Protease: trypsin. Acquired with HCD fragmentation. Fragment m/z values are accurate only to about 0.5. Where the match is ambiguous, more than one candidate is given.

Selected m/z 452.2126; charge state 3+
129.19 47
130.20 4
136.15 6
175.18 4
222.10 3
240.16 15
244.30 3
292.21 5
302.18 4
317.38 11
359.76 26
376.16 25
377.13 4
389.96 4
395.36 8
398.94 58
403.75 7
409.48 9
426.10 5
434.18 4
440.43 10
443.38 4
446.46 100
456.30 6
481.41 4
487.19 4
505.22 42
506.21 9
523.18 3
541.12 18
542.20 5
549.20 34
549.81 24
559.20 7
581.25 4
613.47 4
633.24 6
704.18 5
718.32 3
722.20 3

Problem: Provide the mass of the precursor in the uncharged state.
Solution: 1353.616 Da; that is (m/z − 1.00728) times 3.

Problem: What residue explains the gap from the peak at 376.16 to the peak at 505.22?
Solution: The spacing comes out at 129.06. That corresponds to glutamate (E), residue mass 129.04.

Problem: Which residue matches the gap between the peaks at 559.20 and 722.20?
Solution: They sit 163.00 apart, and that matches tyrosine (Y) (residue mass 163.06).

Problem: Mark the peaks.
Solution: prec-H2O 3+ (446.46) | y(7) 2+ (398.94) | y(5) (505.22) | y(10) 2+ (549.20) | y(4) (376.16) | b(5)-H2O (541.12) | b(2)-H2O (240.16) | y(6) 2+ (317.38) | y(5) isotope (506.21) | y(11) 3+ (409.48) | b(5) (559.20) | y(8) 2+ (456.30) | y(6) (633.24) | immonium Y (136.15) | y(3)-NH3 (302.18) | y(4) isotope (377.13) | y(11) 2+ (613.47) | y(1) (175.18) | y(5)-H2O (487.19) | b(6) (722.20)

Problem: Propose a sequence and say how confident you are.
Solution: EKGEDYKEGGSR
Estimated probability: 99%

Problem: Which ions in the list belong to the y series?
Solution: y1, y4, y5, y6, y7, y8, y10 and y11.

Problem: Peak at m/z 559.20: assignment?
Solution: m/z 559.20 corresponds to b(5), i.e. the first 5 residues (EKGED), charge 1+.

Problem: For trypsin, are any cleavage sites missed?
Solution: No cut occurred after K2 and K7, so the count is 2.